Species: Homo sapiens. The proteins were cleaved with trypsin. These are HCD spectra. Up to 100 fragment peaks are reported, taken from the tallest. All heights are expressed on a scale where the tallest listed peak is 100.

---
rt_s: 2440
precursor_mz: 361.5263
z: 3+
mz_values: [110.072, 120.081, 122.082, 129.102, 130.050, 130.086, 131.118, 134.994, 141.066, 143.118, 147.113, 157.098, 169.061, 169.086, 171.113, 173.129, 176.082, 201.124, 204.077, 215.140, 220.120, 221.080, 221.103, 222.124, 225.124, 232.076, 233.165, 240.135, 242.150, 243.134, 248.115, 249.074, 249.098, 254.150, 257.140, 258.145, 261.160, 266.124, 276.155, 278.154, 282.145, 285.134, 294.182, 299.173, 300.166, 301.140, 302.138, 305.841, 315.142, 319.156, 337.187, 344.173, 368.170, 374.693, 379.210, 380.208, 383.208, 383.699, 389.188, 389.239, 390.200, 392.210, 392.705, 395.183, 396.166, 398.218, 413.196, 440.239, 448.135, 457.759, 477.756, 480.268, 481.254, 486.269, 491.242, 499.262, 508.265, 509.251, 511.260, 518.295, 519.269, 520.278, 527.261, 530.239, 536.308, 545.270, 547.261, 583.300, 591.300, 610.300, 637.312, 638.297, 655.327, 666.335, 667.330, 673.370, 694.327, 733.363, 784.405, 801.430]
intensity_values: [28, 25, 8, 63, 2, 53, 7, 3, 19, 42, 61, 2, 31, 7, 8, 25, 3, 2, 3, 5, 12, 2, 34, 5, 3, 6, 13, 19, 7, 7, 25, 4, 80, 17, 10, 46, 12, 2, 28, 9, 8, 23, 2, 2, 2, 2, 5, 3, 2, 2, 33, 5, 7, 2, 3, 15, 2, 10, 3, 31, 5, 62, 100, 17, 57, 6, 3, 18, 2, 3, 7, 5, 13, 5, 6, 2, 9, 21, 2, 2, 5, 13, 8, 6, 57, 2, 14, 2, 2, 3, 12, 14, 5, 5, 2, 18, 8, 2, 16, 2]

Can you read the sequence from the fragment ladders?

The precursor is at m/z 361.5263, its charge is 3+, and its neutral mass is 1081.557 Da.

Stepping through the y ions from the C-terminus, beginning from water plus a proton (19.018):
y1 147.113: +128.095 = K
y2 276.155: +129.042 = E
y3 389.239: +113.084 = L/I
y4 536.308: +147.069 = F
y5 673.370: +137.062 = H
y6 801.430: +128.060 = Q
Delta (MH+ - last y): 281.13 = a gap, not read here

Series: b; read from: N-terminus; start: a proton (1.007):
b(n) 169.061: +168.054 = a gap, not read here
b(n) 282.145: +113.084 = L/I
b(n) 547.261: +265.116 = possibly H + Q
b(n) 694.327: +147.066 = F
Between the last b ion and the whole peptide (MH+ - H2O): 370.23 = a gap, not read here

Partial sequence: (168.054 Da)LQHFLEK. Mass does not tell L from I, so L stands for either.

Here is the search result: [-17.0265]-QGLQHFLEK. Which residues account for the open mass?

[-17.0265]-QG weighs 168.053, for the gap of 168.054.
Whole peptide: calculated 1081.556 Da, measured 1081.557.

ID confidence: secure, 99%
Peak annotations: 110.072 -> immonium H; 120.081 -> immonium F; 129.102 -> y1-H2O; 130.086 -> y1-NH3; 141.066 -> a2; 143.118 -> internal GL-CO; 147.113 -> y1; 169.061 -> b2; 171.113 -> internal GL; 215.140 -> internal LE-CO; 225.124 -> internal LE-H2O; 233.165 -> internal FL-CO; 242.150 -> internal LQ; 243.134 -> internal LE; 254.150 -> a3; 257.140 -> internal HF-CO; 258.145 -> y2-H2O; 261.160 -> internal FL; 266.124 -> internal QH; 276.155 -> y2; 282.145 -> b3; 285.134 -> internal HF; 299.173 -> internal GLQ; 337.187 -> y5++; 379.210 -> internal LQH; 389.239 -> y3; 390.200 -> internal FLE; 392.210 -> y6-H2O++; 392.705 -> y6-NH3++; 398.218 -> internal HFL; 413.196 -> internal QHF; 457.759 -> y7++; 477.756 -> y8-NH3++; 486.269 -> y8++; 518.295 -> y4-H2O; 519.269 -> a5; 527.261 -> internal HFLE; 530.239 -> b5-NH3; 536.308 -> y4; 547.261 -> b5; 666.335 -> a6; 673.370 -> y5; 694.327 -> b6; 784.405 -> y6-NH3; 801.430 -> y6